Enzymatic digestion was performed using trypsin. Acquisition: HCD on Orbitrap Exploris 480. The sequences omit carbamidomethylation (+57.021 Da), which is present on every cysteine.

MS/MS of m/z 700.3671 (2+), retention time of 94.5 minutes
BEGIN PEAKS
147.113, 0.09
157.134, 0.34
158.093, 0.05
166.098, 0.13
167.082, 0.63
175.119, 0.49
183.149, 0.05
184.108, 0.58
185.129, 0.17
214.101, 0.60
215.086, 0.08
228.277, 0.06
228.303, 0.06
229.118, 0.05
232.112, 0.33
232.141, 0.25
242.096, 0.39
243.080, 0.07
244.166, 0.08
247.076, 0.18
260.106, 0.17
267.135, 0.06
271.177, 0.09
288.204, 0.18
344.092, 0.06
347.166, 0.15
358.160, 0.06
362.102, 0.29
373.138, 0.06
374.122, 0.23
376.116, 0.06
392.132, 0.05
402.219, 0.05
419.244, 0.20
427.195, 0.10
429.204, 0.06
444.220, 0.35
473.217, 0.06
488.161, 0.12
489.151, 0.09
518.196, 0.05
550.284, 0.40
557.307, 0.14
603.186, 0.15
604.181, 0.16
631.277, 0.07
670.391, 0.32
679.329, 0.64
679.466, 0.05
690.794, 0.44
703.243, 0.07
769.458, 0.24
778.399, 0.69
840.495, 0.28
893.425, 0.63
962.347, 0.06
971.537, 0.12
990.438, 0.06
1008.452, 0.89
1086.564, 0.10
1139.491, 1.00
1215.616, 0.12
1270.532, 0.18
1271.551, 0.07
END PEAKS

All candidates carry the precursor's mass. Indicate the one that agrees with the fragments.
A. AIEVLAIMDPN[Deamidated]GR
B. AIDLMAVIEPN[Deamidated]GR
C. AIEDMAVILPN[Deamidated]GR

Choose C, AIEDMAVILPN[Deamidated]GR.

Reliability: very strong
Ions assigned:
m/z 175.119: y1 +R
m/z 232.141: y2 +G
m/z 347.166: y3 +N[Deamidated]
m/z 444.220: y4 +P
m/z 557.307: y5 +L
m/z 670.391: y6 +I
m/z 769.458: y7 +V
m/z 840.495: y8 +A
m/z 971.537: y9 +M
m/z 1086.564: y10 +D
m/z 1215.616: y11 +E
m/z 185.129: b2 +AI
m/z 429.204: b4 +ED
m/z 631.277: b6 +MA
m/z 158.093: y1-NH3
m/z 427.195: y4-NH3
m/z 157.134: a2
m/z 358.160: internal IED
m/z 376.116: internal EDM